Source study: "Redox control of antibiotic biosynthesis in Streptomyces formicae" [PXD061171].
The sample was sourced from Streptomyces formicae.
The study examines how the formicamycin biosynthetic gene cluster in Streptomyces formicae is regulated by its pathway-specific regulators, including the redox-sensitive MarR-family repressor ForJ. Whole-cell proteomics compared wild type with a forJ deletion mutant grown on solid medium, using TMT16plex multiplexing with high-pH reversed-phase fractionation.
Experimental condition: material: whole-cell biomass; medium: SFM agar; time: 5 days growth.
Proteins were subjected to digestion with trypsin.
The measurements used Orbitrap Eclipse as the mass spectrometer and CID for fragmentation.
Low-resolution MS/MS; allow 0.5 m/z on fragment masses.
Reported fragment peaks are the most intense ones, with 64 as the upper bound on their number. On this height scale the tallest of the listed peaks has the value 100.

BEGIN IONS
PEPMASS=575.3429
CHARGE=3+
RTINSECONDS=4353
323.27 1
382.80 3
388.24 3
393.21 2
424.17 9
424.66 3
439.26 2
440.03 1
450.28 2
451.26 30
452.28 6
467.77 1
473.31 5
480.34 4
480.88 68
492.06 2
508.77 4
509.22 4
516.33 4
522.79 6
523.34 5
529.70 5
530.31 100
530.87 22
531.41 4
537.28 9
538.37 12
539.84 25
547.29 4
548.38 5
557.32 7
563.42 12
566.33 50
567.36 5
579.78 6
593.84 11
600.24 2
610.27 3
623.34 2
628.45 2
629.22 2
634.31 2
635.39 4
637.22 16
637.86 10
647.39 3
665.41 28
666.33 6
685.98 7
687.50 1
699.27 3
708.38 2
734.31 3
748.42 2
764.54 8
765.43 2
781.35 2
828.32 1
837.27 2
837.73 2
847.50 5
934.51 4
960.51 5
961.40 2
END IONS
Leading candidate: [TMTpro]-DADQILVVDK[TMTpro] (0.99)
Calculated monoisotopic mass: 1723.0013 Da
Share of listed intensity explained: 63%
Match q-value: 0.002
Measured neutral mass: 1723.007 Da
Residues whose order the peaks leave open: D1-Q4
Fragment assignments: 530.31 = b7++; 480.88 = b6++; 566.33 = y2; 451.26 = y1; 665.41 = y3; 637.22 = b9++; 424.17 = b5++; 764.54 = y4; 666.33 = y3 M+1; 579.78 = b8++; 452.28 = y1 M+1; 960.51 = b6; 567.36 = y2 M+1; 473.31 = b2-H2O; 548.38 = y2-H2O; 847.50 = b5; 734.31 = b4; 647.39 = y3-H2O; 439.26 = y5++; 765.43 = y4 M+1; 961.40 = b6 M+1